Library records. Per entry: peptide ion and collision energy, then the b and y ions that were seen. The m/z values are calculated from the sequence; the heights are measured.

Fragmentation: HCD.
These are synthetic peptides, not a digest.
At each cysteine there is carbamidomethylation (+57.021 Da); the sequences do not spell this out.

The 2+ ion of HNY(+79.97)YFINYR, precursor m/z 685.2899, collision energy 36
175.119	100	y1
252.109	72	b2
338.182	34	y2
452.225	33	y3
565.309	18	y4
658.202	15	b4
712.378	37	y5
875.441	20	y6
1118.471	65	y7
1232.514	75	y8

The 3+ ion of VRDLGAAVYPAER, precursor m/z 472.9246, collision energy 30
175.119	8	y1
236.629	25	y4^2+
304.162	2	y2
306.677	1	b6^2+
318.161	8	y5^2+
342.195	3	b7^2+
375.199	9	y3
472.251	100	y4
473.261	26	b9^2+
541.309	3	b5
612.346	17	b6
635.315	35	y5
683.383	51	b7
734.383	7	y6
782.452	36	b8
805.420	1	y7
945.515	3	b9

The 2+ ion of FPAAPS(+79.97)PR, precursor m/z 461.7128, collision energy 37
175.119	28	y1
245.128	20	b2
268.615	7	y4^2+
272.172	100	y2
316.166	11	b3
387.203	5	b4
388.179	5	y7^2+
439.170	3	y3
536.223	9	y4
607.260	7	y5

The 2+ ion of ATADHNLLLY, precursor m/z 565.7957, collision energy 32
173.092	8	b2
182.081	63	y1
244.129	1	b3
295.165	44	y2
305.633	4	b6^2+
362.175	11	b7^2+
418.717	2	b8^2+
496.215	9	b5
610.258	31	b6
723.342	100	b7
836.426	92	b8
949.510	16	b9

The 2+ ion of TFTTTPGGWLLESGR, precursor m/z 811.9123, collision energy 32
249.123	18	b2
319.172	6	y3
350.171	6	b3
448.215	4	y4
536.283	12	y10^2+
561.299	5	y5
586.807	3	y11^2+
674.383	5	y6
860.462	2	y7
917.484	4	y8
974.505	8	y9
1071.558	100	y10
1172.606	11	y11
1273.654	10	y12
1374.701	10	y13